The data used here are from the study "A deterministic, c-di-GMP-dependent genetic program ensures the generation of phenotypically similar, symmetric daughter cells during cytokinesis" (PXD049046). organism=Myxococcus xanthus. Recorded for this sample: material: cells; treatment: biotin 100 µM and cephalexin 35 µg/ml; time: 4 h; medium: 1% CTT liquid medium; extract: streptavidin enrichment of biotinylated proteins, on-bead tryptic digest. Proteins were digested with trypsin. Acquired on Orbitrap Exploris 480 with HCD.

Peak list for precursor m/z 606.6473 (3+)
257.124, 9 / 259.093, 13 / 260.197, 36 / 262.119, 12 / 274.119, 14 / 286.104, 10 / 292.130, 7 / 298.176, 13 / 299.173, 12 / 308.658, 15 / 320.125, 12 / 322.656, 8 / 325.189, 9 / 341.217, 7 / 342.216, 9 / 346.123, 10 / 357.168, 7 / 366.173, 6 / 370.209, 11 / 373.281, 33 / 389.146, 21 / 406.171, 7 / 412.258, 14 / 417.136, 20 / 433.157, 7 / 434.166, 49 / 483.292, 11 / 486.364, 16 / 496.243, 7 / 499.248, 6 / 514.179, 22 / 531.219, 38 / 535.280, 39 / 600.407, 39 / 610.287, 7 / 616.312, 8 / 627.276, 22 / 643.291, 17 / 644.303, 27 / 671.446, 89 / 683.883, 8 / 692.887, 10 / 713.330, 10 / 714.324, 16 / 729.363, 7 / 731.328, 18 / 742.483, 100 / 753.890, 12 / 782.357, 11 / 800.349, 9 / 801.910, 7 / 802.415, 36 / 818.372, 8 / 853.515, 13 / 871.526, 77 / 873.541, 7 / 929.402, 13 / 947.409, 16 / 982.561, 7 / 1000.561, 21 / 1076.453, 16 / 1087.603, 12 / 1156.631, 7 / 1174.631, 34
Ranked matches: {"N[Deamidated]GFNPLSSEEAANILIK": "95%"}
Mods: deamidation on N1; Precursor error: -0.3 ppm; Share of listed intensity explained: 77%; Bond coverage: 13 of 16
Annotated peaks: int AAN (257.124); int EE (259.093); y2 (260.197); int FN (262.119); a3 (292.130); int PLS (298.176); int ANI (299.173); b3 (320.125); int NPL (325.189); int NIL (341.217); int SEE (346.123); int AANI (370.209); y3 (373.281); a4 (406.171); int ANIL (412.258); b4-NH3 (417.136); int SSEE (433.157); b4 (434.166); y4 (486.364); b5 (531.219); y5 (600.407); a6 (616.312); b6-NH3 (627.276); int PLSSEE (643.291); b6 (644.303); y6 (671.446); y13-H2O²⁺ (683.883); y13²⁺ (692.887); b7-H2O (713.330); b7 (731.328); y7 (742.483); b8-H2O (800.349); b8 (818.372); y8-H2O (853.515); y8 (871.526); b9-H2O (929.402); b9 (947.409); y9-H2O (982.561); y9 (1000.561); b10 (1076.453); y10 (1087.603); y11-H2O (1156.631); y11 (1174.631)